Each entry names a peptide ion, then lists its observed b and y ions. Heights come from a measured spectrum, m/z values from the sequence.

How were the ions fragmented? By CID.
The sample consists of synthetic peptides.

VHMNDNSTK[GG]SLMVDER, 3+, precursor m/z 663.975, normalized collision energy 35
237.135 26 b2
299.126 2 b5++
304.162 77 y2
325.152 1 y5++
356.148 3 b6++
368.175 12 b3
381.694 2 y6++
399.664 3 b7++
419.188 25 y3
425.210 4 y7++
450.187 2 b8++
482.218 7 b4
518.257 43 y4
546.279 24 y8++
571.256 23 b9++
597.245 46 b5
614.772 21 b10++
640.319 19 y10++
649.297 100 y5
671.314 5 b11++
697.341 15 y11++
711.288 20 b6
736.835 23 b12++
754.854 9 y12++
762.381 43 y6
786.369 20 b13++
798.320 17 b7
811.876 12 y13++
843.882 51 b14++
849.413 84 y7
877.396 81 y14++
899.368 30 b8
908.404 4 b15++
945.925 1 y15++
1091.551 9 y8
1141.505 4 b9
1192.599 2 y9
1228.537 1 b10
1279.631 1 y10
1341.622 1 b11

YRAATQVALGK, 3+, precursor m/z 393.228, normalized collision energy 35
147.113 4 y1
194.631 4 y4++
204.134 31 y2
231.627 3 b4++
244.166 16 y5++
282.150 20 b5++
308.195 12 y6++
317.218 30 y3
320.172 3 b2
346.180 63 b6++
358.719 6 y7++
388.255 4 y4
395.714 4 b7++
429.756 2 y9++
431.233 31 b8++
462.246 11 b4
487.324 100 y5
507.806 2 y10++
516.285 3 b10++
563.294 11 b5
615.382 13 y6
691.352 23 b6
790.421 2 b7

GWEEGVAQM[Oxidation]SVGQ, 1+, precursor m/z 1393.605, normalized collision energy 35
502.193 3 b4
537.234 5 y5
658.283 5 b6
665.292 20 y6
729.320 6 b7
736.329 28 y7
835.398 3 y8
857.379 18 b8
892.419 24 y9
1004.414 37 b9
1021.462 22 y10
1091.446 22 b10
1150.505 22 y11
1190.515 100 b11
1247.536 51 b12
1336.584 1 y12

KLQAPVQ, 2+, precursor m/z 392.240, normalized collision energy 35
147.076 36 y1
242.186 4 b2
246.145 2 y2
269.671 1 b5++
319.205 3 b6++
343.198 50 y3
370.245 57 b3
414.235 57 y4
441.282 39 b4
538.335 3 b5
542.293 4 y5
637.403 100 b6

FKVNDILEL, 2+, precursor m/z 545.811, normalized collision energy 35
261.145 22 y2
276.171 21 b2
374.229 24 y3
375.239 9 b3
415.742 7 b7++
472.277 29 y8++
480.263 100 b8++
487.313 14 y4
489.282 11 b4
602.340 6 y5
604.309 21 b5
716.383 3 y6
717.393 44 b6
815.451 15 y7
830.477 85 b7
943.546 2 y8
959.520 81 b8

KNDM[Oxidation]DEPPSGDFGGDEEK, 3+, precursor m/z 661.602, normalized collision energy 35
243.145 2 b2
260.616 12 y4++
276.155 5 y2
358.172 3 b3
375.142 9 b6++
391.172 28 y7++
405.198 3 y3
423.669 14 b7++
448.685 3 y8++
472.195 12 b8++
477.196 5 y9++
505.208 5 b4
515.711 19 b9++
520.225 3 y4
544.222 9 b10++
569.238 10 y11++
577.246 14 y5
601.735 10 b11++
617.765 95 y12++
620.234 12 b5
634.268 45 y6
675.269 7 b12++
682.286 2 y13++
703.780 5 b13++
732.291 5 b14++
739.799 2 y14++
749.277 100 b6
781.336 16 y7
789.804 2 b15++
813.317 3 y15++
846.330 10 b7
854.326 3 b16++
870.831 3 y16++
896.363 9 y8
918.847 9 b17++
943.383 2 b8
953.385 9 y9
1030.415 5 b9
1040.417 7 y10
1087.436 3 b10
1137.469 9 y11
1202.463 3 b11

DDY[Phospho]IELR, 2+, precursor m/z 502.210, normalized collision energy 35
175.119 23 y1
231.061 30 b2
288.203 68 y2
387.183 1 y5++
417.246 90 y3
444.697 17 y6++
474.091 100 b3
530.330 85 y4
587.175 23 b4
716.217 26 b5
773.359 99 y5
829.302 13 b6
888.386 1 y6

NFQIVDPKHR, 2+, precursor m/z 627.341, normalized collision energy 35
262.119 4 b2
312.178 6 y2
390.177 25 b3
440.273 1 y3
471.756 2 b8++
496.785 10 y8++
503.261 21 b4
537.326 100 y4
540.285 1 b9++
570.320 9 y9++
602.330 9 b5
652.353 17 y5
717.357 20 b6
751.421 31 y6
864.505 20 y7
942.504 2 b8
992.564 8 y8

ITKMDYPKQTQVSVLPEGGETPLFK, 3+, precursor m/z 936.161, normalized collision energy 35
504.318 3 y4
537.777 9 y10++
589.301 3 b5
594.319 2 y11++
605.366 2 y5
667.842 2 b11++
717.376 5 b12++
734.408 2 y6
752.365 12 b6
760.893 4 b13++
791.430 2 y7
810.427 25 b14++
848.451 6 y8
849.417 6 b7
866.969 100 b15++
915.486 2 y17++
977.494 3 y9
979.533 5 y18++
1008.527 3 b18++
1028.060 4 y19++
1074.547 85 y10
1101.559 2 b20++
1109.591 5 y20++
1152.083 4 b21++
1167.105 2 y21++
1187.631 16 y11
1232.625 2 y22++
1257.151 2 b23++
1286.699 3 y12
1330.686 2 b24++
1373.731 5 y13
1619.846 1 b14
1732.930 2 b15

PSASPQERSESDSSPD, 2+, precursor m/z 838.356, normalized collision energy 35
318.130 8 y3
343.161 14 b4
405.162 3 y4
520.189 3 y5
535.249 2 b10++
554.723 3 y10++
568.273 3 b6
578.765 10 b11++
607.221 17 y6
618.752 3 y11++
636.279 60 b12++
667.279 13 y12++
679.795 27 b13++
697.315 17 b7
710.795 9 y13++
723.311 100 b14++
746.313 11 y14++
771.837 30 b15++
823.295 5 y8
853.416 9 b8
940.448 7 b9
979.396 17 y9
1069.491 36 b10
1108.439 8 y10
1156.523 12 b11
1236.497 2 y11
1271.550 45 b12
1333.550 49 y12
1358.582 20 b13
1420.582 16 y13
1445.614 65 b14
1491.619 4 y14

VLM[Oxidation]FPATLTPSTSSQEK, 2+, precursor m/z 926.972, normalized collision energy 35
360.195 13 b3
491.246 3 y4
507.264 12 b4
578.278 5 y5
604.316 3 b5
673.844 9 y13++
675.353 8 b6
679.326 3 y6
747.378 19 y14++
766.358 3 y7
776.401 9 b7
820.895 23 y15++
863.411 90 y8
877.438 6 y16++
889.485 37 b8
964.458 82 y9
990.533 26 b9
1077.542 24 y10
1174.618 1 b11
1178.590 18 y11
1249.627 8 y12
1275.665 1 b12
1346.680 100 y13
1362.697 1 b13
1493.748 21 y14
1577.788 1 b15
1706.831 2 b16